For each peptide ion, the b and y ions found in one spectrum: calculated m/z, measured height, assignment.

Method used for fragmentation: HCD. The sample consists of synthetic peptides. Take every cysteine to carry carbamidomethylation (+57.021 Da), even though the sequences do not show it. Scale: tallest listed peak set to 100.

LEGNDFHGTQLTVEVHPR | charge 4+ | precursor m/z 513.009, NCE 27
(175.119 2) = y1
(243.134 34) = b2
(254.653 4) = y4^2+
(272.172 22) = y2
(300.155 4) = b3
(319.174 9) = y5^2+
(368.709 12) = y6^2+
(409.231 27) = y3
(419.233 11) = y7^2+
(458.581 3) = y12^3+
(507.604 13) = y13^3+
(508.299 34) = y4
(550.244 4) = b10^2+
(602.968 100) = y16^3+
(618.838 5) = y11^2+
(637.342 66) = y5
(645.982 38) = y17^3+
(687.368 12) = y12^2+
(736.410 41) = y6
(818.416 4) = y14^2+
(837.458 30) = y7
(1099.480 3) = b10

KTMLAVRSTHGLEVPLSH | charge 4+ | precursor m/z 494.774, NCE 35
(156.077 100) = y1
(227.126 27) = y4^2+
(243.109 66) = y2
(276.661 2) = y5^2+
(356.193 10) = y3
(375.878 13) = b10^3+
(394.885 16) = b11^3+
(432.580 4) = b12^3+
(453.246 90) = y4
(475.594 22) = b13^3+
(494.784 11) = b9^2+
(508.617 5) = b14^3+
(539.302 3) = y15^3+
(545.312 3) = b5
(552.314 15) = y5
(563.313 5) = b10^2+
(582.982 4) = y16^3+
(591.824 23) = b11^2+
(616.665 14) = y17^3+
(648.366 12) = b12^2+
(681.357 7) = y6
(712.888 29) = b13^2+
(716.389 3) = y13^2+
(751.907 5) = y14^2+
(762.422 12) = b14^2+
(808.449 8) = y15^2+
(851.462 5) = y8
(988.561 2) = b9

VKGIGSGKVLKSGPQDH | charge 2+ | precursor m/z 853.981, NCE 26
(156.077 23) = y1
(228.171 4) = b2
(271.104 8) = y2
(398.276 5) = b4
(455.298 2) = b5
(496.215 5) = y4
(542.330 5) = b6
(553.237 12) = y5
(599.351 4) = b7
(640.269 18) = y6
(655.347 7) = y13^2+
(711.889 6) = y14^2+
(718.933 3) = b15^2+
(727.446 9) = b8
(740.399 52) = y15^2+
(768.363 11) = y7
(776.446 100) = b16^2+
(804.447 16) = y16^2+
(826.515 10) = b9
(881.448 11) = y8
(939.599 12) = b10
(980.516 9) = y9
(1067.693 11) = b11
(1108.611 3) = y10
(1165.632 5) = y11
(1211.747 2) = b13
(1252.664 4) = y12
(1309.686 14) = y13
(1436.858 5) = b15
(1479.791 4) = y15
(1551.885 9) = b16

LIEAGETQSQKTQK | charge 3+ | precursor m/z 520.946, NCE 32
(147.113 10) = y1
(227.175 35) = b2
(275.171 6) = y2
(356.218 6) = b3
(360.206 1) = y6^2+
(376.219 14) = y3
(424.235 2) = y7^2+
(427.255 1) = b4
(474.759 18) = y8^2+
(504.314 8) = y4
(539.280 5) = y9^2+
(567.791 36) = y10^2+
(603.310 50) = y11^2+
(632.373 5) = y5
(667.831 100) = y12^2+
(719.405 23) = y6
(724.373 16) = y13^2+
(847.463 10) = y7
(948.511 18) = y8
(1077.553 2) = y9
(1134.575 7) = y10
(1205.612 3) = y11

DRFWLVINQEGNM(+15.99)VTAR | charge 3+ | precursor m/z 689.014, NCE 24
(175.119 9) = y1
(246.156 9) = y2
(272.135 2) = b2
(297.157 2) = y5^2+
(303.145 2) = b4^2+
(347.204 19) = y3
(354.179 3) = y6^2+
(359.687 4) = b5^2+
(382.690 4) = y7^2+
(409.221 10) = b6^2+
(419.204 1) = b3
(446.272 14) = y4
(447.211 3) = y8^2+
(465.763 8) = b7^2+
(511.240 8) = y9^2+
(522.785 7) = b8^2+
(568.262 18) = y10^2+
(586.814 13) = b9^2+
(593.308 8) = y5
(605.283 9) = b4
(624.804 8) = y11^2+
(651.336 10) = b10^2+
(679.846 15) = b11^2+
(707.350 11) = y6
(718.367 45) = b5
(764.372 74) = y7
(810.385 7) = b13^2+
(817.436 100) = b6
(893.415 36) = y8
(910.443 2) = b15^2+
(930.520 52) = b7
(1021.473 17) = y9
(1044.562 17) = b8
(1135.516 17) = y10
(1172.621 5) = b9
(1301.664 3) = b10

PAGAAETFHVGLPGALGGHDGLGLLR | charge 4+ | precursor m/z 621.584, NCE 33
(169.097 39) = b2
(175.119 11) = y1
(226.119 29) = b3
(288.203 3) = y2
(297.156 12) = b4
(368.193 5) = b5
(401.287 1) = y3
(440.754 21) = y8^2+
(441.709 42) = b9^2+
(444.918 6) = y14^3+
(458.309 10) = y4
(469.264 9) = y9^2+
(491.243 10) = b10^2+
(497.235 6) = b6
(497.775 19) = y10^2+
(519.754 17) = b11^2+
(554.317 15) = y11^2+
(571.393 3) = y5
(576.296 9) = b12^2+
(580.329 12) = y18^3+
(589.836 6) = y12^2+
(598.283 5) = b7
(618.346 7) = y13^2+
(619.308 3) = b20^3+
(628.414 26) = y6
(638.315 1) = b21^3+
(653.333 5) = b14^2+
(663.034 5) = y20^3+
(666.873 100) = y14^2+
(688.852 5) = b15^2+
(695.017 1) = b23^3+
(706.048 4) = y21^3+
(723.415 5) = y15^2+
(729.727 9) = y22^3+
(743.441 22) = y7
(745.352 6) = b8
(751.926 24) = y16^2+
(753.406 7) = y23^3+
(772.413 41) = y24^3+
(773.904 1) = b17^2+
(796.092 33) = y25^3+
(801.460 12) = y17^2+
(869.989 9) = y18^2+
(880.500 6) = y8
(882.410 3) = b9
(937.521 6) = y9
(943.523 3) = y19^2+
(981.479 1) = b10
(994.047 2) = y20^2+
(994.543 23) = y10
(1038.500 1) = b11
(1058.568 1) = y21^2+
(1107.627 5) = y11
(1151.584 3) = b12
(1178.664 1) = y12
(1235.686 2) = y13
(1332.738 6) = y14
(1502.844 1) = y16

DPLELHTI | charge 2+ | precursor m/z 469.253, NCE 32
(132.102 45) = y1
(213.087 100) = b2
(233.150 37) = y2
(326.171 37) = b3
(370.208 86) = y3
(411.740 71) = y7^2+
(455.214 23) = b4
(483.293 43) = y4
(568.298 12) = b5
(612.335 91) = y5
(705.357 7) = b6
(725.419 80) = y6
(822.472 11) = y7

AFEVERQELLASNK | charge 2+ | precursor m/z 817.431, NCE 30
(147.113 32) = y1
(219.113 28) = b2
(261.156 48) = y2
(348.188 68) = y3
(419.225 62) = y4
(447.224 4) = b4
(495.238 21) = b8^2+
(529.801 6) = y9^2+
(532.309 26) = y5
(551.780 26) = b9^2+
(594.323 3) = y10^2+
(608.322 9) = b10^2+
(643.857 19) = y11^2+
(645.393 15) = y6
(708.378 10) = y12^2+
(732.367 10) = b6
(774.436 6) = y7
(781.912 7) = y13^2+
(860.426 6) = b7
(902.494 3) = y8
(989.469 53) = b8
(1058.595 5) = y9
(1102.553 74) = b9
(1187.638 36) = y10
(1215.637 87) = b10
(1286.674 100) = b11
(1373.706 36) = b12
(1415.749 6) = y12
(1487.749 24) = b13

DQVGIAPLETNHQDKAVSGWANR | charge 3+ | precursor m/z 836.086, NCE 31
(175.119 7) = y1
(244.093 100) = b2
(343.161 13) = b3
(360.199 2) = y3
(400.183 31) = b4
(513.267 5) = b5
(546.278 2) = y4
(584.304 5) = b6
(603.300 4) = y5
(684.842 3) = y12^2+
(690.332 16) = y6
(789.400 7) = y7
(792.387 14) = y14^2+
(856.909 9) = y15^2+
(860.437 16) = y8
(913.451 5) = y16^2+
(961.977 93) = y17^2+
(988.532 18) = y9
(997.496 64) = y18^2+
(1054.038 10) = y19^2+
(1074.029 11) = b20^2+
(1082.548 46) = y20^2+
(1103.559 7) = y10
(1132.083 18) = y21^2+
(1231.618 11) = y11
(1368.677 7) = y12
(1482.720 3) = y13
(1583.767 3) = y14

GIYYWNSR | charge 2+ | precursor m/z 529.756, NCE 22
(171.113 28) = b2
(175.119 1) = y1
(262.151 4) = y2
(281.640 1) = y4^2+
(334.176 38) = b3
(363.172 2) = y5^2+
(376.194 17) = y3
(444.704 93) = y6^2+
(497.239 8) = b4
(501.246 1) = y7^2+
(562.273 80) = y4
(683.319 2) = b5
(725.337 80) = y5
(797.362 1) = b6
(888.400 100) = y6

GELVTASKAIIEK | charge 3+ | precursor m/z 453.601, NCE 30
(147.113 27) = y1
(187.071 61) = b2
(276.155 17) = y2
(300.155 14) = b3
(351.231 2) = y6^2+
(389.239 13) = y3
(394.747 16) = y7^2+
(430.266 25) = y8^2+
(480.790 100) = y9^2+
(502.324 8) = y4
(530.324 56) = y10^2+
(542.324 2) = b11^2+
(573.361 19) = y5
(586.866 49) = y11^2+
(701.456 8) = y6
(788.488 29) = y7
(859.525 30) = y8
(960.572 54) = y9

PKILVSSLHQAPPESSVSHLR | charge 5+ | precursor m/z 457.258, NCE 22
(175.119 2) = y1
(213.135 1) = y3^2+
(226.155 5) = b2
(256.651 5) = y4^2+
(276.199 11) = b5^2+
(288.203 4) = y2
(306.185 4) = y5^2+
(325.871 1) = b9^3+
(337.845 3) = y9^3+
(339.239 4) = b3
(349.701 6) = y6^2+
(368.557 30) = b10^3+
(370.196 36) = y10^3+
(392.236 37) = b11^3+
(393.217 36) = y7^2+
(424.587 8) = b12^3+
(425.262 7) = y3
(436.562 2) = y12^3+
(452.323 6) = b4
(457.738 68) = y8^2+
(482.248 6) = y13^3+
(499.952 3) = b14^3+
(506.265 74) = y9^2+
(512.294 21) = y4
(519.943 3) = y14^3+
(548.953 15) = y15^3+
(551.392 4) = b5
(552.332 8) = b10^2+
(554.791 59) = y10^2+
(577.964 71) = y16^3+
(587.851 100) = b11^2+
(590.309 8) = y11^2+
(610.987 6) = y17^3+
(636.377 12) = b12^2+
(654.339 1) = y12^2+
(698.394 3) = y6
(722.868 1) = y13^2+
(749.425 3) = b14^2+
(785.426 6) = y7
(914.469 2) = y8

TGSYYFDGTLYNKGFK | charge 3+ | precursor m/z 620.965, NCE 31
(147.113 52) = y1
(159.076 77) = b2
(246.108 31) = b3
(294.181 13) = y2
(351.203 18) = y3
(409.172 6) = b4
(435.248 11) = y7^2+
(479.298 6) = y4
(514.282 45) = y9^2+
(571.796 22) = y10^2+
(593.341 31) = y5
(645.330 85) = y11^2+
(726.862 100) = y12^2+
(756.404 51) = y6
(808.393 33) = y13^2+
(851.909 33) = y14^2+
(869.488 33) = y7
(880.420 43) = y15^2+
(970.536 12) = y8
(1027.557 40) = y9
(1142.584 43) = y10
(1289.652 27) = y11
(1452.716 10) = y12

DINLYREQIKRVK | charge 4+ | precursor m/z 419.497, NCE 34
(147.113 100) = y1
(229.118 26) = b2
(246.181 9) = y2
(352.893 4) = y8^3+
(407.247 16) = y9^3+
(444.942 22) = y10^3+
(450.785 3) = y7^2+
(482.956 34) = y11^3+
(528.835 11) = y8^2+
(530.377 12) = y4
(610.367 75) = y9^2+
(643.461 4) = y5
(666.909 22) = y10^2+
(723.931 5) = y11^2+